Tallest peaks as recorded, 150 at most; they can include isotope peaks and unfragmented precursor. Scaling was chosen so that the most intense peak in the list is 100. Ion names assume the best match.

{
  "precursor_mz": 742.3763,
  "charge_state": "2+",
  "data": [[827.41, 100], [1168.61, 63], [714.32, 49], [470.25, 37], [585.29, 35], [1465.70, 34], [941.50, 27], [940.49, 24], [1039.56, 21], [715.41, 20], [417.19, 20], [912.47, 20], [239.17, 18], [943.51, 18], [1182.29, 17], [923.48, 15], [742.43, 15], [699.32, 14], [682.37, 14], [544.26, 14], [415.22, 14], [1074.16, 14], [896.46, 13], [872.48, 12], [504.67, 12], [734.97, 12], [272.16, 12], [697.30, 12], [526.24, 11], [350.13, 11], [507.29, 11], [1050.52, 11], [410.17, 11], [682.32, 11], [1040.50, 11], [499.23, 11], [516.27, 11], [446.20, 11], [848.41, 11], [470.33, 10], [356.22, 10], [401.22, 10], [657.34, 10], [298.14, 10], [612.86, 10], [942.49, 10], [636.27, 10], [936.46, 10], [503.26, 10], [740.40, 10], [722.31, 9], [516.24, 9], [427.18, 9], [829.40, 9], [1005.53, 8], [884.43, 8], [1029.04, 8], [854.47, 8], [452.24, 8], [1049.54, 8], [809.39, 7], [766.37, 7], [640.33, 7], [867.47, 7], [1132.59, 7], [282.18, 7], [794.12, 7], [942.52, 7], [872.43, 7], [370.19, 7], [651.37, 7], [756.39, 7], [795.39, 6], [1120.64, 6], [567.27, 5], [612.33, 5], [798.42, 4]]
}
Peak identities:
470.25,y3 +WHK
585.29,y4 +D
714.32,y5 +E
827.41,y6 +L
940.49,y7 +L
1039.56,y8 +V
1168.61,y9 +E
544.26,b5
657.34,b6 +L
452.24,y3-18
567.27,y4-18
697.30,y5-17
809.39,y6-18
298.14,b3-18
427.18,b4-18
526.24,b5-18
516.27,a5
356.22,int. LLE
415.22,int. SVEV
Proposed peptide: ESVEVLLEDWHK, 0.99
Theoretical neutral mass: 1482.7355 Da
Share of listed intensity explained: 41%
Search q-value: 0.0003
Source protein: Nesprin-2 (Syne2, Q6ZWQ0)
Taxon: Mus musculus
Measured neutral mass: 1482.738 Da
Order not shown by the fragments: E1-V3, W10-K12

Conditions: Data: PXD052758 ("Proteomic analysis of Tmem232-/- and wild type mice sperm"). Sample species: Mus musculus. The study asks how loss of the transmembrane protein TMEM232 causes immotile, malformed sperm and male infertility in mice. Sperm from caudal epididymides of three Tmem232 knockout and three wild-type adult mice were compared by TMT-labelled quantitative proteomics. Experimental condition: material: sperm from caudal epididymis; time: 8 weeks old; multiplexed genotypes: Tmem232 knockout and wild type. Proteins were cut into peptides with trypsin. Acquisition instrument: timsTOF Pro. These are deconvoluted peaks, so an ion of higher charge, the precursor included, can appear at its 1+ m/z.